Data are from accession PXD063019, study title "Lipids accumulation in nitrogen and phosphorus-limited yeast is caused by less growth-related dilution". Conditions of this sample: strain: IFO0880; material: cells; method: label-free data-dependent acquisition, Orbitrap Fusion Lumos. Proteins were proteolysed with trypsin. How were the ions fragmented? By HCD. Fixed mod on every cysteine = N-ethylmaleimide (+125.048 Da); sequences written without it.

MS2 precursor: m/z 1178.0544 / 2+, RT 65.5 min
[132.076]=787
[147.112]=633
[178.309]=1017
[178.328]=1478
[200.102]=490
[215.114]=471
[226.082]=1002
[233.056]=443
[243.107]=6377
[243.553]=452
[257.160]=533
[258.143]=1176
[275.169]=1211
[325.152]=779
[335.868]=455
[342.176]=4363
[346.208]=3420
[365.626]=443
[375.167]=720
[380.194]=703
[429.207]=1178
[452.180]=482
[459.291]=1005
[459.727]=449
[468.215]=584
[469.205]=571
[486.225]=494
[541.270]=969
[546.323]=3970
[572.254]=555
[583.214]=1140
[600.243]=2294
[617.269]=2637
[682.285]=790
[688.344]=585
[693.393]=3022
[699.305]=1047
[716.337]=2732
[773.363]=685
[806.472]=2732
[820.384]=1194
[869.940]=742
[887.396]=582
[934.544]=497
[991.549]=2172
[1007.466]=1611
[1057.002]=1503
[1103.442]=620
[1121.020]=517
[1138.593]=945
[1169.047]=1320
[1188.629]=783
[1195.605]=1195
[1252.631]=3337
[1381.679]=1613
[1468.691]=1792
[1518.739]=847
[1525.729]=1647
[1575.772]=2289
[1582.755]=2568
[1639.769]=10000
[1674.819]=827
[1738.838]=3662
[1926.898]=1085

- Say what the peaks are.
  147.112	y1 +K
275.169	y2 +Q
346.208	y3 +A
459.291	y4 +L
546.323	y5 +S
693.393	y6 +F
806.472	y7 +L
934.544	y8 +Q
991.549	y9 +G
1138.593	y10 +M[Oxidation]
1195.605	y11 +G
1252.631	y12 +G
1381.679	y13 +E
1468.691	y14 +S
1525.729	y15 +G
1582.755	y16 +G
1639.769	y17 +G
820.384	y17²⁺
1738.838	y18 +V
1926.898	y20 +GM
1007.466	y21²⁺ +S
1057.002	y22²⁺ +V
1121.020	y23²⁺ +Q
243.107	b2 +NQ
342.176	b3 +V
429.207	b4 +S
486.225	b5 +G
617.269	b6 +M
716.337	b7 +V
773.363	b8 +G
887.396	b10 +GG
257.160	y2-H2O
258.143	y2-NH3
1188.629	y12-CH4SO
1575.772	y17-CH4SO
226.082	b2-NH3
325.152	b3-NH3
468.215	b5-H2O
469.205	b5-NH3
600.243	b6-NH3
699.305	b7-NH3
215.114	a2
688.344	a7
1169.047	parent-H2O²⁺
200.102	int AQ
375.167	int VSGM

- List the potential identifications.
  NQVSGMVGGGSEGGM[Oxidation]GQLFSLAQK (0.99)

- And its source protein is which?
  Beta-flanking protein (Rt10032_c05g2524, A0A511KDP3, Rhodotorula toruloides), residues 241 to 264 (shared; other genes: 2).

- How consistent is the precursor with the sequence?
  We calculate m/z 1178.0570, so the error is -2.2 ppm.